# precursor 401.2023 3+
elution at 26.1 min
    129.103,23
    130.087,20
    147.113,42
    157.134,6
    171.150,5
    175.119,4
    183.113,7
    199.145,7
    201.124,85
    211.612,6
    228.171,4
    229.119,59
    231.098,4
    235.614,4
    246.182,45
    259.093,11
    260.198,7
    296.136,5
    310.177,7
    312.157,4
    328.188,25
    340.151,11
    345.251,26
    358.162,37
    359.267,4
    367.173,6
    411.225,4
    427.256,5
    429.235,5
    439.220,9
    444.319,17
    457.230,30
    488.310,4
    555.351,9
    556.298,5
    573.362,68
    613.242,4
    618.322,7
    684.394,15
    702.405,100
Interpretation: ASHAMDTEVIK
Chance of being right: 0.90
Modified residues: none | Elemental formula: C50H84N14O18S | Monoisotopic mass: 1200.5809 Da | Error: +3.5 ppm | Bonds covered: 7 of 10 | Species: Danio rerio | Measured neutral mass: 1200.585 Da | Stretches of unproven order: A1-H3, M5-D6
Peak labels:
ion	m/z
y1 +K	147.113
y2 +I	260.198
y3 +V	359.267
y4 +E	488.310
b3 +ASH	296.136
b4 +A	367.173
b6 +MD	613.242
y1-H2O	129.103
y1-NH3	130.087
Probable second peptide in the scan: VEEVVVK, 2+, precursor 401.24. Ions: b2 229.119, y2 246.182, y3 345.251, b3 358.162, y4 444.319, b4 457.230, b5 556.298, y5 573.362, y6 702.405

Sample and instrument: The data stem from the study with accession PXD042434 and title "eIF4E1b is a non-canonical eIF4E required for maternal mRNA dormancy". The sample was sourced from Danio rerio. Proteins were digested with trypsin. The data were collected using HCD fragmentation.